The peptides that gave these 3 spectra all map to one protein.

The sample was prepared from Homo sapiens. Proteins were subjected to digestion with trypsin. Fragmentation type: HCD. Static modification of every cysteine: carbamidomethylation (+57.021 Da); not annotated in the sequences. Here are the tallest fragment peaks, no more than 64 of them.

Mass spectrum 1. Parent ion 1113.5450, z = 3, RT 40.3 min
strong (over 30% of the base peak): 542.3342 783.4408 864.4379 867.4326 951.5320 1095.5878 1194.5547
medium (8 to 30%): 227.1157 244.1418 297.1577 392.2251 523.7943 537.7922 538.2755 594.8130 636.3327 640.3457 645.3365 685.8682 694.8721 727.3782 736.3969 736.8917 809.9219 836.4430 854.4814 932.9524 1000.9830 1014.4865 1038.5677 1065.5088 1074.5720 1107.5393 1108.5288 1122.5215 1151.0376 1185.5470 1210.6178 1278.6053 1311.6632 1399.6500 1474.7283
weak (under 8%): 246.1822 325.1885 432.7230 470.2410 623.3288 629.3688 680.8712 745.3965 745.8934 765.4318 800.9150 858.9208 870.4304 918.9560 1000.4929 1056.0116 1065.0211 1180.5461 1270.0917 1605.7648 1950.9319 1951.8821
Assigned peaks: [(227.1157, "b2-NH3"), (244.1418, "b2"), (246.1822, "y2"), (297.1577, "internal-PAQ"), (325.1885, "internal-PLN"), (392.2251, "y8^2"), (432.7230, "b8^2"), (470.2410, "b4"), (537.7922, "b10^2"), (542.3342, "y5"), (594.8130, "b11^2"), (629.3688, "y6"), (636.3327, "b12-H2O^2"), (640.3457, "b6"), (645.3365, "b12^2"), (685.8682, "b13-H2O^2"), (694.8721, "b13^2"), (727.3782, "b7"), (736.3969, "b14-H2O^2"), (736.8917, "b14-NH3^2"), (745.3965, "b14^2"), (745.8934, "b14^2+i"), (765.4318, "y8-H2O"), (783.4408, "y8"), (800.9150, "b15-H2O^2"), (809.9219, "b15^2"), (836.4430, "a8"), (854.4814, "y9"), (858.9208, "b16-NH3^2"), (864.4379, "b8"), (867.4326, "b16^2"), (932.9524, "b17^2"), (951.5320, "y10"), (1014.4865, "b18^2"), (1038.5677, "y11"), (1056.0116, "b19-H2O^2"), (1065.0211, "b19^2"), (1074.5720, "b10"), (1095.5878, "y12"), (1107.5393, "parent-H2O^3"), (1122.5215, "b20^2"), (1151.0376, "b21^2"), (1185.5470, "b22-H2O^2"), (1194.5547, "b22^2"), (1210.6178, "y13"), (1270.0917, "b24-NH3^2"), (1278.6053, "b24^2"), (1311.6632, "y14"), (1474.7283, "y15"), (1605.7648, "y16")]
ID: SRPEAVSHPLNTVTEDMYTN(+0.98)GSPAPGSPAQVK
Probability: 0.99

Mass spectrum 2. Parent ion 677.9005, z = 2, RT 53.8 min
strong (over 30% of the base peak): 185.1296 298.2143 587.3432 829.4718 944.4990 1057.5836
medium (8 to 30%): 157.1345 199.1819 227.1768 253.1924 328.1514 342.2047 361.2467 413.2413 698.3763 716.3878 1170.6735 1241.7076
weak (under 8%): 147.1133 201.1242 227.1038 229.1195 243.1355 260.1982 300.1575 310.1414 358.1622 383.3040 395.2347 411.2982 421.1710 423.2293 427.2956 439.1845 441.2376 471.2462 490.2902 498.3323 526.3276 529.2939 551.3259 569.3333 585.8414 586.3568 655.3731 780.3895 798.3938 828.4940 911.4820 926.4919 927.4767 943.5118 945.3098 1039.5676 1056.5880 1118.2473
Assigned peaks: [(147.1133, "y1"), (157.1345, "a2"), (185.1296, "b2"), (199.1819, "internal-IL-CO"), (201.1242, "internal-LD-CO"), (227.1038, "internal-EP"), (227.1768, "internal-IL"), (229.1195, "internal-LD"), (243.1355, "internal-IE"), (260.1982, "y2"), (298.2143, "b3"), (310.1414, "internal-PQ(+0.98)T-H2O"), (328.1514, "internal-PQ(+0.98)T"), (342.2047, "internal-ILD"), (358.1622, "internal-DIE"), (361.2467, "y3"), (383.3040, "a4"), (411.2982, "b4"), (413.2413, "internal-AILD"), (441.2376, "internal-PQ(+0.98)TL"), (471.2462, "internal-LDIE"), (490.2902, "y4"), (498.3323, "a5"), (526.3276, "b5"), (529.2939, "y9^2"), (569.3333, "y5-H2O"), (585.8414, "y10^2"), (587.3432, "y5"), (698.3763, "y6-H2O"), (716.3878, "y6"), (829.4718, "y7"), (926.4919, "y8-H2O"), (927.4767, "y8-NH3"), (944.4990, "y8"), (1039.5676, "y9-H2O"), (1057.5836, "y9"), (1170.6735, "y10"), (1241.7076, "y11")]
ID: IAILDIEPQ(+0.98)TLK
Probability: 0.99

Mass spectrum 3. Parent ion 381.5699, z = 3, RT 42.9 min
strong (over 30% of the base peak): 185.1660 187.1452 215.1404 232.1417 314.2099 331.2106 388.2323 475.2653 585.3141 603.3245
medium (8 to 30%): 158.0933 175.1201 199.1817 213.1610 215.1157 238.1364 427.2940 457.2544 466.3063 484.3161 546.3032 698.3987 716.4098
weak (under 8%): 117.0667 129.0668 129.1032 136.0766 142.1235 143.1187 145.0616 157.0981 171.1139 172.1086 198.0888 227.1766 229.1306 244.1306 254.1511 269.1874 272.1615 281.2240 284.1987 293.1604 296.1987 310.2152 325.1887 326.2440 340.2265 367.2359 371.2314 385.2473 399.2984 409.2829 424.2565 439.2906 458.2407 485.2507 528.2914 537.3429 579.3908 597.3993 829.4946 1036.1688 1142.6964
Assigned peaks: [(117.0667, "internal-SG-CO"), (129.0668, "internal-GA"), (129.1032, "internal-GV-CO"), (143.1187, "internal-IG-CO"), (145.0616, "internal-SG"), (157.0981, "internal-GV"), (158.0933, "y1-NH3"), (171.1139, "internal-IG"), (175.1201, "y1"), (185.1660, "internal-LV-CO"), (187.1452, "a2"), (199.1817, "internal-LI-CO"), (213.1610, "internal-LV"), (215.1157, "y2-NH3"), (215.1404, "b2"), (227.1766, "internal-LI"), (229.1306, "y5-H2O^2"), (232.1417, "y2"), (238.1364, "y5^2"), (244.1306, "internal-SGV"), (284.1987, "internal-LIG"), (293.1604, "y7-H2O^2"), (296.1987, "b3-H2O"), (314.2099, "b3"), (326.2440, "internal-LVL"), (331.2106, "y3"), (388.2323, "y4"), (399.2984, "a4"), (409.2829, "b4-H2O"), (427.2940, "b4"), (457.2544, "y5-H2O"), (458.2407, "y5-NH3"), (475.2653, "y5"), (528.2914, "y6-H2O"), (546.3032, "y6"), (579.3908, "b6-H2O"), (585.3141, "y7-H2O"), (597.3993, "b6"), (603.3245, "y7"), (698.3987, "y8-H2O"), (716.4098, "y8"), (829.4946, "y9"), (1142.6964, "parent")]
ID: TLVLIGASGVGR
Probability: 0.99

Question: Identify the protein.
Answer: 55 kDa erythrocyte membrane protein (MPP1, Q00013).

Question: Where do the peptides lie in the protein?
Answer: SRPEAVSHPLNTVTEDMYTNGSPAPGSPAQVK (31-62), TLVLIGASGVGR (284-295), IAILDIEPQTLK (375-386).

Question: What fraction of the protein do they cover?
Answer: The peptides cover 56 of the 466 residues, i.e. 12%.